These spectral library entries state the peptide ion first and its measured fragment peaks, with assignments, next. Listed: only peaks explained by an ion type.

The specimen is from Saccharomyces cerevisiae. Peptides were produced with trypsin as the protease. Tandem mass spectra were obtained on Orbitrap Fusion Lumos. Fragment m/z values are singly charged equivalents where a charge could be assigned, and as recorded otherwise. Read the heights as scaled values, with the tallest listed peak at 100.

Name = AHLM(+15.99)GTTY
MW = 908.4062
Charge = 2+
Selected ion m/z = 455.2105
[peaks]
• 181.1086/6 <a2>
• 182.0812/100 <y1>
• 209.1034/50 <b2>
• 251.1512/6 <internal HL>
• 261.1272/10 <internal LM(+15.99)>
• 265.1187/10 <y2-H2O>
• 283.1289/29 <y2>
• 305.1476/9 <b6-H2O(2+)>
• 322.1875/43 <b3>
• 355.6687/14 <b7-H2O(2+)>
• 469.2231/24 <b4>
• 526.2458/10 <b5>
• 563.2944/6 <b6-CH4SO>
• 599.2988/7 <a6>
• 609.2830/26 <b6-H2O>
• 627.2927/12 <b6>
• 710.3315/14 <b7-H2O>
• 728.3423/8 <b7>
Posterior probability: 99%

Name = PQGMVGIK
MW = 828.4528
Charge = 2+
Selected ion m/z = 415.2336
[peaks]
• 198.1242/18 <a2>
• 226.1192/32 <b2>
• 260.1977/11 <y2>
• 283.1412/38 <b3>
• 288.1372/8 <internal GMV>
• 317.1292/10 <internal QGM>
• 317.2193/38 <y3>
• 345.1600/20 <internal GMVG>
• 397.1558/4 <b4-NH3>
• 485.2555/4 <a5>
• 513.2504/6 <b5>
• 542.2776/6 <a6>
• 547.3288/7 <y5>
• 553.2457/13 <b6-NH3>
• 570.2720/17 <b6>
• 604.3502/100 <y6>
• 715.3829/72 <y7-NH3>
• 732.4084/72 <y7>
• 829.4626/40 <precursor>
Posterior probability: 99%

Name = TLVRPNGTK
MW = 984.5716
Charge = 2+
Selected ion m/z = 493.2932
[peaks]
• 187.1442/84 <a2>
• 215.1391/29 <b2>
• 248.1608/7 <y2>
• 386.2293/6 <y7(2+)>
• 442.7698/20 <y8(2+)>
• 470.3089/12 <b4>
• 484.2886/21 <precursor-H2O(2+)>
• 484.7833/13 <precursor-NH3(2+)>
• 516.2791/17 <y5>
• 655.3568/7 <y6-NH3>
• 672.3795/17 <y6>
• 681.4065/12 <b6>
• 710.4333/7 <a7>
• 738.4269/24 <b7>
• 753.4398/8 <y7-H2O>
• 754.4197/19 <y7-NH3>
• 771.4488/100 <y7>
• 811.4803/18 <a8>
• 821.4669/12 <b8-H2O>
• 839.4744/26 <b8>
• 884.5358/6 <y8>
Posterior probability: 99%